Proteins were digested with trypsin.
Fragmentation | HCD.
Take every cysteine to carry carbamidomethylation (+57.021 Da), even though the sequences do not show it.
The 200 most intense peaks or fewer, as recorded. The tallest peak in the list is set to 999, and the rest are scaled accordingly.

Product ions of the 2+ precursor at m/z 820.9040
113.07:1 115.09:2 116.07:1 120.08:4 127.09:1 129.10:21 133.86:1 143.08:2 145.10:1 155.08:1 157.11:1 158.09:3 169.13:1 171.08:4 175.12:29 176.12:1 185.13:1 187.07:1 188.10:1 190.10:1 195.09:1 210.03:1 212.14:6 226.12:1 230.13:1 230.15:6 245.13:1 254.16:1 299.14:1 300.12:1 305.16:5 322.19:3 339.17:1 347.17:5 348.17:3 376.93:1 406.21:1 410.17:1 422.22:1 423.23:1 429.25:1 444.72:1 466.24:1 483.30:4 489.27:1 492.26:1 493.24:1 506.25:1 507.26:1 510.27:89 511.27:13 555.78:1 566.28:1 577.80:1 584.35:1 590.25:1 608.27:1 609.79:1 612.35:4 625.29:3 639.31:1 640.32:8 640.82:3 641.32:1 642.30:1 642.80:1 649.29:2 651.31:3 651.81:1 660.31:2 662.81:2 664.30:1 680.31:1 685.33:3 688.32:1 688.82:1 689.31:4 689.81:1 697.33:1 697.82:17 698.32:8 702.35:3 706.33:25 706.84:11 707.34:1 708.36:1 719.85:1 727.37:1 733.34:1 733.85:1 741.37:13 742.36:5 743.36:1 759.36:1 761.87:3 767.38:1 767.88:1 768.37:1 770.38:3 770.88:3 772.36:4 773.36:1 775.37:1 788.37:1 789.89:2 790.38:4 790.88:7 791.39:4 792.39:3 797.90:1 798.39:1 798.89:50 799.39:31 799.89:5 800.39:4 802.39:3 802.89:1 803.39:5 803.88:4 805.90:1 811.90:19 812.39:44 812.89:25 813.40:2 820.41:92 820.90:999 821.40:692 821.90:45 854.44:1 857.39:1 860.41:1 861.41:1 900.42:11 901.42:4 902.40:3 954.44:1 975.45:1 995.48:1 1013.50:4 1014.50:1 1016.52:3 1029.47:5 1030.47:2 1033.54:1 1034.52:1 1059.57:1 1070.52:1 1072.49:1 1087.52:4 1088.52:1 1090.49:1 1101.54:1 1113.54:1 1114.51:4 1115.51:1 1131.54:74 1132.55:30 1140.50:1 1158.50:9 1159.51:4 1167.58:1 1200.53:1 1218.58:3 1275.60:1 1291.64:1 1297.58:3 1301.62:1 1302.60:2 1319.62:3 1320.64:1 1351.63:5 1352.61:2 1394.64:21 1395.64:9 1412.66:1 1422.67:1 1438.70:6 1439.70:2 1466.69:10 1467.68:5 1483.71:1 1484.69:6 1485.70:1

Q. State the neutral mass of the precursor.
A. That works out to 1639.793 Da: (m/z − 1.00728) × 2.

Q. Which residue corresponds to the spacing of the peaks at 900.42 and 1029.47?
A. The residue matching the gap of 129.05 is glutamate (E), residue mass 129.04.

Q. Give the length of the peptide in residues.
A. A total of 13 residues.

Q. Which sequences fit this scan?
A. TKPREEQFN[+0.9840]STFR
Assignment confidence: confident

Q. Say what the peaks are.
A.
120.08	imm(F)
157.11	y1-H2O
158.09	y1-NH3
175.12	y1
176.12	y1 13C
212.14	b2-H2O
230.15	b2
254.16	internal-PR
305.16	y2-NH3
322.19	y2
406.21	y3-NH3
423.23	y3
483.30	b4
492.26	y4-H2O
493.24	y4-NH3
510.27	y4
511.27	y4 13C
566.28	b9++
584.35	a5
608.27	y5-NH3
609.79	b10++
612.35	b5
625.29	y5
649.29	y10-NH3++
651.31	b11-H2O++
651.81	b11-H2O++ 13C
660.31	b11++
697.33	y11-H2O++
697.82	y11-NH3++
698.32	y11-NH3++ 13C
706.33	y11++
706.84	y11++ 13C
707.34	y11++ 13C2
733.85	b12++
761.87	y12-NH3++
770.38	y12++
770.88	y12++ 13C
772.36	y6
773.36	y6 13C
811.90	precursor-H2O++
812.39	precursor-NH3++
812.89	precursor-NH3++ 13C
820.90	precursor++
821.40	precursor++ 13C
821.90	precursor++ 13C2
900.42	y7
901.42	y7 13C
1016.52	b8
1029.47	y8
1030.47	y8 13C
1113.54	b9-H2O
1114.51	b9-NH3
1115.51	b9-NH3 13C
1131.54	b9
1132.55	b9 13C
1140.50	y9-H2O
1158.50	y9
1159.51	y9 13C
1218.58	b10
1297.58	y10-NH3
1301.62	b11-H2O
1302.60	b11-NH3
1319.62	b11
1394.64	y11-NH3
1395.64	y11-NH3 13C
1438.70	a12
1439.70	a12 13C
1466.69	b12
1467.68	b12 13C

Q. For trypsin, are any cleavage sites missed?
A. After R4; 1 in total.

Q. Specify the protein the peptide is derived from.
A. Immunoglobulin heavy constant gamma 2 (IGHG2, P01859), residues 168 to 180.

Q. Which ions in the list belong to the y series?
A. y1, y2, y3, y4, y5, y6, y7, y8, y9, y11 and y12.